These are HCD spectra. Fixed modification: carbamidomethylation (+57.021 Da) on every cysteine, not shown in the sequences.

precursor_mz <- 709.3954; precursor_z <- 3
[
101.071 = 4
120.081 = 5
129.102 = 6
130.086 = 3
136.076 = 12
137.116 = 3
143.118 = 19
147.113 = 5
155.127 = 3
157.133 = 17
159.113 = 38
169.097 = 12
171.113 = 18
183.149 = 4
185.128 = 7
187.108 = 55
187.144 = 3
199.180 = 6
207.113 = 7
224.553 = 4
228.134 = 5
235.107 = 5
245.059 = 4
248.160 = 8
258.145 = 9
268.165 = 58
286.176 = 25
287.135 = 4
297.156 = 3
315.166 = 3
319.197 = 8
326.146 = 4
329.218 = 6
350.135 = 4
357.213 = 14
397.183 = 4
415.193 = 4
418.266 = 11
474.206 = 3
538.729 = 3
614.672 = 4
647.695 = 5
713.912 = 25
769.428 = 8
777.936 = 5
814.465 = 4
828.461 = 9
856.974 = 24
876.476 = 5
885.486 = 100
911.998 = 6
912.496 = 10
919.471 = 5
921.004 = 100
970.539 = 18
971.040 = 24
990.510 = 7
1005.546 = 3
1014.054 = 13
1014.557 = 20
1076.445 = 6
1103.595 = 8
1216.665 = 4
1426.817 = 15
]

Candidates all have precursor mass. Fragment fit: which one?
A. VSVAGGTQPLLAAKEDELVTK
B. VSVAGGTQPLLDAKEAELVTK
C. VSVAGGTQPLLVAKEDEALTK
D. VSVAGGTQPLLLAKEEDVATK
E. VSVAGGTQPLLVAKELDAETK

Answer: D
Matched b and y ions per candidate: 17 for A, 17 for B, 16 for C, 19 for D and 16 for E.

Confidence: 99%
Fragment assignments: {"101.071": "immonium Q", "129.102": "y1-H2O", "130.086": "y1-NH3", "143.118": "VA-CO internal", "147.113": "y1", "157.133": "LA-CO internal", "159.113": "a2", "169.097": "b2-H2O", "171.113": "VA internal", "185.128": "LA internal", "187.108": "b2", "228.134": "VAG internal", "248.160": "y2", "258.145": "y5-H2O 2+", "268.165": "b3-H2O", "286.176": "b3", "287.135": "GTQ internal", "315.166": "SVAG internal", "319.197": "y3", "329.218": "a4", "357.213": "b4", "418.266": "y4", "713.912": "y13 2+", "769.428": "y14-NH3 2+", "777.936": "y14 2+", "828.461": "y15 2+", "856.974": "y16 2+", "876.476": "y17-H2O 2+", "885.486": "y17 2+", "911.998": "y18-H2O 2+", "912.496": "y18-NH3 2+", "919.471": "y8", "921.004": "y18 2+", "970.539": "y19 2+", "971.040": "y19 2+ isotope", "990.510": "y9", "1005.546": "y20-NH3 2+", "1014.054": "y20 2+", "1014.557": "y20 2+ isotope", "1103.595": "y10", "1426.817": "y13"}